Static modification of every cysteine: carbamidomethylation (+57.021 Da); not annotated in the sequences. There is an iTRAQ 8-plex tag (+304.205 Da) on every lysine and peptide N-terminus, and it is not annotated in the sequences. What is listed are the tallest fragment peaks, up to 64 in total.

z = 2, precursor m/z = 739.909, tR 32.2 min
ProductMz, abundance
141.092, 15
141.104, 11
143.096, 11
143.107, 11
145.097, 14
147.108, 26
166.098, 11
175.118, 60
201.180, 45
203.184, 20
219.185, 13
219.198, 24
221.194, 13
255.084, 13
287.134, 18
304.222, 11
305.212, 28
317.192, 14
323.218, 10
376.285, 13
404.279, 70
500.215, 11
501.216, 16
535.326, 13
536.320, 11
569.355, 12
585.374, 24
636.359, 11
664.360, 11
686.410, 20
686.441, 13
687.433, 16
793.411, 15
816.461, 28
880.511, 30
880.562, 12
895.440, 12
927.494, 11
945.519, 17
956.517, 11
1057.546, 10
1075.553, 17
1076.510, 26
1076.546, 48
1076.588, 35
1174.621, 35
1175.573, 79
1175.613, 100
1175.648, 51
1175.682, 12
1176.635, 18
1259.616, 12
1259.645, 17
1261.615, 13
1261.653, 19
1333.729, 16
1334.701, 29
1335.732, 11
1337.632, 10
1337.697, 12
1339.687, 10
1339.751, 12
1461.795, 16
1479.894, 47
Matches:
1. VMEETPSILR: firm, 99%
Monoisotopic mass: 1477.8117 Da
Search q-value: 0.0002
Protein: RAB11 family interacting protein 2 (RAB11FIP2, A0ABI7WNJ1)
Residues: 488-497
Taxon: Felis catus
Observed mass: 1477.803 Da
Fragment annotation: y1 (175.118); whole tag (305.212); a1 (376.285); b1 (404.279); b2 (535.326); y5 (585.374); a3 (636.359); b3 (664.360); y6 (686.410); b4 (793.411); y8-NH3 (927.494); y9-H2O (1057.546); y9 (1075.553)

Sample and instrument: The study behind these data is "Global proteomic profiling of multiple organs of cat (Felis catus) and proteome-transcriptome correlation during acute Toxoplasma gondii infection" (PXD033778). The sample was obtained from Felis catus. Recorded for this sample: time: 7 days post-infection. The digestion used trypsin. The instrument was TripleTOF 5600.